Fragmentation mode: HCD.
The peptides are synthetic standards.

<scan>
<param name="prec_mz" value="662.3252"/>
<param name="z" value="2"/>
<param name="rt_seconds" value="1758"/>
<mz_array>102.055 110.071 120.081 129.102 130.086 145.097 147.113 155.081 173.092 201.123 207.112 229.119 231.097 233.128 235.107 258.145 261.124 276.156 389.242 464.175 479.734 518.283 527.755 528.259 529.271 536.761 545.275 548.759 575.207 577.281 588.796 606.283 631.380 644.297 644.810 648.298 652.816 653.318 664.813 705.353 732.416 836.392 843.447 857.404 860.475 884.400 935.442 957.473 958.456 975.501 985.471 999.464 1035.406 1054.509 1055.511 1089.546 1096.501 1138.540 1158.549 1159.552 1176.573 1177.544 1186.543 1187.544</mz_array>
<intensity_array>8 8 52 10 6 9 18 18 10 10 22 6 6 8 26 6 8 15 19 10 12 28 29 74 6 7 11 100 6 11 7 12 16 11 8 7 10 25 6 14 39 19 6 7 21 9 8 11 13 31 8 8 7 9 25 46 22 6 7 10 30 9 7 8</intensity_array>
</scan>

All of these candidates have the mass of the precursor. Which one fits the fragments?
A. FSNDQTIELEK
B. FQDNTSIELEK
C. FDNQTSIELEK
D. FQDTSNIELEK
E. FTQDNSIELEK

A, namely FSNDQTIELEK.

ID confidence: 0.99
Labelled peaks:
  147.11 y1+
  276.16 y2+
  389.24 y3+
  518.28 y4+
  732.42 y6+
  860.48 y7+
  975.50 y8+
  1089.55 y9+
  545.28 y9++
  1176.57 y10+
  588.80 y10++
  235.11 b2+
  464.18 b4+
  1177.54 b10+
  129.10 y1-H2O+
  130.09 y1-NH3+
  258.15 y2-H2O+
  843.45 y7-NH3+
  479.73 y8-NH3++
  536.76 y9-NH3++
  1158.55 y10-H2O+
  1159.55 y10-NH3+
  575.21 b5-NH3+
  207.11 a2+
  653.32 p-H2O++
  102.06 immonium E
  120.08 immonium F